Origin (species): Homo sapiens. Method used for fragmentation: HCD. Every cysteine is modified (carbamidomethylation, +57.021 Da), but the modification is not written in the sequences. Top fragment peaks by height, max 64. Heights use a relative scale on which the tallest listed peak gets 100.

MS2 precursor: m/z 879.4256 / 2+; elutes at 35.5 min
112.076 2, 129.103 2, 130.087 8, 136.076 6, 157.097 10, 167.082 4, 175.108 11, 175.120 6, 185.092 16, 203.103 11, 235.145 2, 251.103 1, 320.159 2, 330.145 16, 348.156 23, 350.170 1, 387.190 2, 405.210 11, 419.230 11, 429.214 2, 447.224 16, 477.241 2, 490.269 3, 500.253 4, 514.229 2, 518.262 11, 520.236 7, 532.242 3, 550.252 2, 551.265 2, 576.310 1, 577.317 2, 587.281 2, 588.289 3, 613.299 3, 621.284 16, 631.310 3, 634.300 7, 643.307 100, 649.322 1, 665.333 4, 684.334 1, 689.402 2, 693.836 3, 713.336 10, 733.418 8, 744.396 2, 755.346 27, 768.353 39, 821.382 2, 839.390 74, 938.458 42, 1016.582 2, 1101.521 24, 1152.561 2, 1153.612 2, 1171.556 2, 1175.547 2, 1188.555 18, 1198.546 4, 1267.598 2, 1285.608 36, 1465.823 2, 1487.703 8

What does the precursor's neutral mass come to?
It comes to 1756.837 Da, via (m/z − 1.00728) × 2.

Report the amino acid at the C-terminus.
Arginine [R].

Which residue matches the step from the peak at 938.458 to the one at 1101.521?
Subtraction gives 163.063, which matches the residue mass of tyrosine (Y) (163.063).

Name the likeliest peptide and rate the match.
NRTTPSYVAFTDTER [near certain]

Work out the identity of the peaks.
643.307: y11++; 839.390: y7; 938.458: y8; 768.353: y6; 1285.608: y11; 1101.521: y9; 348.156: PSY internal; 1188.555: y10; 447.224: PSYV internal; 621.284: y5; 185.092: PS internal; 330.145: PSY-H2O internal; 419.230: VAFT internal; 203.103: TT internal; 518.262: PSYVA internal; 175.108: TT-CO internal; 405.210: y3; 157.097: PS-CO internal; 1487.703: y13; 634.300: y11-H2O++; 520.236: y4; 136.076: immonium Y; 175.120: y1; 167.082: PS-H2O internal; 665.333: PSYVAF internal; 693.836: y12++; 320.159: AFT internal; 551.265: y9++; 821.382: y7-H2O; 1267.598: y11-H2O; 387.190: TTPS internal; 350.170: SYV internal; 251.103: SY internal